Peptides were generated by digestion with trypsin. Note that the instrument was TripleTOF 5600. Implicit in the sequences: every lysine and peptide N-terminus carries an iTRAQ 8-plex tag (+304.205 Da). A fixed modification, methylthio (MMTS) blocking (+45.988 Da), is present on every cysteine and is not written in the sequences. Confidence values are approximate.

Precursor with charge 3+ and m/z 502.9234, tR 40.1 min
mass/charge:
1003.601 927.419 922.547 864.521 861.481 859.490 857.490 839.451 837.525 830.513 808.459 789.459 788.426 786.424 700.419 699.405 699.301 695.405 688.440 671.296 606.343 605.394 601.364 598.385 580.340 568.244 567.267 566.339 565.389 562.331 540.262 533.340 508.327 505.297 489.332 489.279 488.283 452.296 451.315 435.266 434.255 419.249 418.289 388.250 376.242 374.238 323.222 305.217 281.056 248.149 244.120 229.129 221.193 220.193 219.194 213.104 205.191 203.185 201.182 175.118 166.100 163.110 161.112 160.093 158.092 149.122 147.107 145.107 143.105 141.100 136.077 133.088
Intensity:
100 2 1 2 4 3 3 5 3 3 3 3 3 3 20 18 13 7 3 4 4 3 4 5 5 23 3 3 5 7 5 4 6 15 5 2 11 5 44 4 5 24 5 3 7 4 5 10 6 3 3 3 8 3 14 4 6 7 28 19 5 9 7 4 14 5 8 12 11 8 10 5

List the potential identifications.
NCMLDEK - probable, 90%

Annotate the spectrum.
b1 419.249; y1 451.315; a2 540.262; b2 568.244; a3 671.296; b3 699.301; y4 808.459

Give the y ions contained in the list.
y1 and y4.

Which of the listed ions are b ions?
b1, b2 and b3.

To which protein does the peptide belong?
Hepatocyte growth factor receptor (MET, P08581), residues 1209 to 1215.